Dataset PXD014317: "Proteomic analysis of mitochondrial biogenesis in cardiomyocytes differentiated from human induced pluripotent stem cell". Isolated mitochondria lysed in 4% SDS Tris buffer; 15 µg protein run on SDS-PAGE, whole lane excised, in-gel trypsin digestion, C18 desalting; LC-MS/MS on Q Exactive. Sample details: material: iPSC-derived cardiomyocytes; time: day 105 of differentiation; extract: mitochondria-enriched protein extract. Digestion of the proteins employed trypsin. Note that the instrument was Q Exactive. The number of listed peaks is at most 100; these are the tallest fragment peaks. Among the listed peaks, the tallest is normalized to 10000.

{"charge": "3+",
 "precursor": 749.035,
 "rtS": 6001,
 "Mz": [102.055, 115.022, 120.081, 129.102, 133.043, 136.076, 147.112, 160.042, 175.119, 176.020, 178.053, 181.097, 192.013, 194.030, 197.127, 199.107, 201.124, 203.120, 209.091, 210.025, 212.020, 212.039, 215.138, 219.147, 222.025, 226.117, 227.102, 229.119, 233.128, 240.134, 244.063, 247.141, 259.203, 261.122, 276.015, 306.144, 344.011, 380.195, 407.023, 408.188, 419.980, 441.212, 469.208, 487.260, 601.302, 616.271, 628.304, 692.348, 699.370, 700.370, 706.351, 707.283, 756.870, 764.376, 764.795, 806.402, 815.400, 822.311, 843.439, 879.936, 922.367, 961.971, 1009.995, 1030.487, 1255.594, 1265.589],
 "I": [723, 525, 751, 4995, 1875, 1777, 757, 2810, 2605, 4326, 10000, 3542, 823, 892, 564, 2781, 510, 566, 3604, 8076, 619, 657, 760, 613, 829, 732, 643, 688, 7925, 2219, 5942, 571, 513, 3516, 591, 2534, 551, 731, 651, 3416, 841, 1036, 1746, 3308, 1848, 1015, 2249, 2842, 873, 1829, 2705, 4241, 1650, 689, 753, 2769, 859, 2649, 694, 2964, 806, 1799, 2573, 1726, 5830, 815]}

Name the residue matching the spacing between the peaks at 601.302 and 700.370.
The residue matching the gap of 99.068 is valine (V), residue mass 99.068.

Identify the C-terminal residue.
Arginine, symbol R.

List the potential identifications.
EPPYFVEKPQSQDVNPNTR, 0.99

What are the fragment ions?
y1 175.119, y4 487.260, y5 601.302, y6 700.370, y7 815.400, y9 1030.487, y11 1255.594, y11²⁺ 628.304, y12²⁺ 692.348, y13²⁺ 756.870, y14²⁺ 806.402, y17²⁺ 1009.995, b2 227.102, b2-H2O 209.091, b3-H2O 306.144, b4-H2O 469.208, b5-H2O 616.271, a1 102.055, a2 199.107, internal PYF 408.188, immonium F 120.081, immonium Y 136.076

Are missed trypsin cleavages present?
Count: 0.

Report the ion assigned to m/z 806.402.
The m/z 806.402 peak is y14²⁺, meaning the last 14 residues (VEKPQSQDVNPNTR), charge 2+.

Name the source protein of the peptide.
Titin (TTN, Q8WZ42, Homo sapiens), residues 5693 to 5711.